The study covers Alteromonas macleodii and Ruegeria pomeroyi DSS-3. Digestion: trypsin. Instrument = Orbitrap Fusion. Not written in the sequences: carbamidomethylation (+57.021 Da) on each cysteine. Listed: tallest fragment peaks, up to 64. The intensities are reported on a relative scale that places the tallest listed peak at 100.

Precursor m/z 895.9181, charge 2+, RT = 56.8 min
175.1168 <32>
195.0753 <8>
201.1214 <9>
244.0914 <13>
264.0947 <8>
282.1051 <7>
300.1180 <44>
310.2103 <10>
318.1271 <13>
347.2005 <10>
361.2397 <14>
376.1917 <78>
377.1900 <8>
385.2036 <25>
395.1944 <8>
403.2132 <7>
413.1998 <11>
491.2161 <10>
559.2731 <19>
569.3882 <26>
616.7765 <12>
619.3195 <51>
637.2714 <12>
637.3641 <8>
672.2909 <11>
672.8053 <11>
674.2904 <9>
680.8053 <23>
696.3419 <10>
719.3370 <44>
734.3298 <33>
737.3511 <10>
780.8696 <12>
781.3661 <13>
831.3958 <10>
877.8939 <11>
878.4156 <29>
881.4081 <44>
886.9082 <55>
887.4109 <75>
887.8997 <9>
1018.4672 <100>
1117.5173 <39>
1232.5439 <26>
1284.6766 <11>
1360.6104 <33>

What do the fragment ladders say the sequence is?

For precursor m/z 895.9181 and charge 2+: neutral mass 1789.822 Da.

From the C-terminus, the y series, with water plus one proton (19.018) as its origin:
y1 175.1168: +156.0990 = R
y3 376.1917: +201.0749 = a gap, perhaps N + S
y4 491.2161: +115.0244 = D
y5 619.3195: +128.1034 = K
y6 734.3298: +115.0103 = D
y7 881.4081: +147.0783 = F
y8 1018.4672: +137.0591 = H
y9 1117.5173: +99.0501 = V
y10 1232.5439: +115.0266 = D
y11 1360.6104: +128.0665 = Q
How far from the last y ion to MH+? 430.22 = residues not identified by this step

Here is the b series, read from the N-terminus and starting from a proton (1.007):
b? 318.1271: +317.1198 = a gap, perhaps M + W
b? 559.2731: +241.1460 = a gap, perhaps L/I + Q
b? 674.2904: +115.0173 = D

Joining the ladders at b 318.1271 and y 1360.6104: 113.10 = L/I

Sequence with mass gaps: <317.1198>LQDVHFDKD<201.0749>R. L is written for L/I.

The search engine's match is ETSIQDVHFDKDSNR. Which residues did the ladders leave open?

ETS weighs 317.122, for the gap of 317.1198.
SN weighs 201.075, for the gap of 201.0749.
The peptide's calculated mass is 1789.823 Da.

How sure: 99%
Ions assigned: 175.1168: y1, 201.1214: internal-SI, 244.0914: internal-QD, 300.1180: b3-H2O, 318.1271: b3, 376.1917: y3, 413.1998: b4-H2O, 491.2161: y4, 559.2731: b5, 616.7765: y10++, 619.3195: y5, 672.2909: y11-NH3++, 674.2904: b6, 680.8053: y11++, 734.3298: y6, 737.3511: y12++, 780.8696: y13++, 781.3661: y13++ M+1, 831.3958: y14++, 881.4081: y7, 886.9082: precursor-H2O++, 887.4109: precursor-NH3++, 1018.4672: y8, 1117.5173: y9, 1232.5439: y10, 1360.6104: y11